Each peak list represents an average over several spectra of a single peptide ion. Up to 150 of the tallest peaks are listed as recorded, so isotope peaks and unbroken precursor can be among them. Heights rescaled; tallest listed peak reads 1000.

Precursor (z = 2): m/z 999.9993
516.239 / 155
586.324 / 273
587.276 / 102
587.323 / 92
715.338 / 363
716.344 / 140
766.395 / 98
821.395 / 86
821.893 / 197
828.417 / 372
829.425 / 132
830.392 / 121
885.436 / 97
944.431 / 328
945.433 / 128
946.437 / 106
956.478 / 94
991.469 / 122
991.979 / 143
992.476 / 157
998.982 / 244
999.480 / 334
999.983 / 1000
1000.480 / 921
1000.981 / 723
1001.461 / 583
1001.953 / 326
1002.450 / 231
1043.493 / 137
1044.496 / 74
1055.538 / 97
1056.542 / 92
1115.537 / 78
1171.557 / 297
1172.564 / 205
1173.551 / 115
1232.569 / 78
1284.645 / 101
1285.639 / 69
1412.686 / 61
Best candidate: MAALEAQLGAVNDEPINSR [99%]
Mods: none
Matched intensity: 73%
Bonds covered: 9 of 18
Peak assignments:
- y5, 586.324
- y7, 830.392
- y8, 944.431
- y9, 1043.493
- y11, 1171.557
- y13, 1412.686
- b5, 516.239
- b6, 587.276
- b7, 715.338
- b8, 828.417
- b9, 885.436
- b10, 956.478
- b11, 1055.538
- precursor-NH3^2+, 991.469
- precursor^2+, 999.983
- y5 13C, 587.323
- b7 13C, 716.344
- b8 13C, 829.425
- y8 13C, 945.433
- y8 13C2, 946.437
- precursor-NH3^2+ 13C, 991.979
- precursor-NH3^2+ 13C2, 992.476
- precursor^2+ 13C, 1000.480
- precursor^2+ 13C2, 1000.981
- y9 13C, 1044.496
- b11 13C, 1056.542
- y11 13C, 1172.564
- y11 13C2, 1173.551

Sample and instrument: Material from Zea mays was analysed. These are CID spectra.